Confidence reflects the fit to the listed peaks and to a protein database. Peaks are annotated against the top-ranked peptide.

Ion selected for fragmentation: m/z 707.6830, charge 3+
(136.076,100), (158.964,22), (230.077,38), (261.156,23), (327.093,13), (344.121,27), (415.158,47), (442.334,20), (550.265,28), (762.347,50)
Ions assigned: immonium Y = 136.08, b2 = 230.08, y2 = 261.16, b3-NH3 = 327.09, b3 = 344.12, b4 = 415.16, y5 = 550.27, y7 = 762.35
Call: DNNAIVTLGYALNPDGTMNK (90%)
Mods: none | Calculated monoisotopic mass: 2120.0208 Da | Precursor mass error: +3.0 ppm | Intensity explained: 89% | Observed mass: 2120.027 Da | Order taken from the database: D1-N2, I5-N13, P14-D15, G16-M18, N19-K20

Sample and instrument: Digestion of the proteins employed trypsin. Note that the instrument was Q Exactive.